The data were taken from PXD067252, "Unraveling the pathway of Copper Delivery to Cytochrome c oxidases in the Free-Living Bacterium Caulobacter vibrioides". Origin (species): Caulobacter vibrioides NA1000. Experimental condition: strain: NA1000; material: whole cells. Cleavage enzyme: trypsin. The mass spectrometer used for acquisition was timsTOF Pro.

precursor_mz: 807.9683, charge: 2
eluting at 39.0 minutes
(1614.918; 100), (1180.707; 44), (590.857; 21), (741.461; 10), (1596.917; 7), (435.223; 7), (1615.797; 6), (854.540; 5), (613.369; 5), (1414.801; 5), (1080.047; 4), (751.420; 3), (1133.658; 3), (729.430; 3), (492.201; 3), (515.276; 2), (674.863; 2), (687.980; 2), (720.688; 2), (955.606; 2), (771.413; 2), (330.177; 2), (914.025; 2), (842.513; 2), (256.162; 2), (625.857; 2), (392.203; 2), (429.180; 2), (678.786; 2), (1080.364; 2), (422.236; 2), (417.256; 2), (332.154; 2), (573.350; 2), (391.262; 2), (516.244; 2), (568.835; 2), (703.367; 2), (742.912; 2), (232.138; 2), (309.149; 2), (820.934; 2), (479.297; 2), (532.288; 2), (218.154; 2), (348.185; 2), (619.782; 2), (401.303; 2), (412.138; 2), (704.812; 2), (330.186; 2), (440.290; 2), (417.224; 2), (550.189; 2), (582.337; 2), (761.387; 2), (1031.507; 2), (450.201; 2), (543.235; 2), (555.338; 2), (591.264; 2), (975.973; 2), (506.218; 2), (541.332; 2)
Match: LSFSPQTLKPDLLR (very high)
Elemental formula: C74H123N19O21 | Monoisotopic mass: 1613.9141 Da | Error: +4.9 ppm | Backbone bonds with an ion: 8 of 13 | Protein match: Polyphosphate kinase (ppk1, A0A0H3C7E3) | Protein positions: 528-541 | Organism: Caulobacter vibrioides | Precursor neutral mass: 1613.922 Da | Residues whose order the peaks leave open: P5-Q6, P10-R14
What each peak is: 330.177 [b3-H2O+]; 348.185 [b3+]; 435.223 [b4+]; 582.337 [y10-NH3++]; 590.857 [y10++]; 613.369 [y5+]; 625.857 [y11-NH3++]; 741.461 [y6+]; 742.912 [y13-NH3++]; 751.420 [y13++]; 761.387 [b7+]; 854.540 [y7+]; 955.606 [y8+]; 1180.707 [y10+]; 1414.801 [y12+]; 1614.918 [prec+]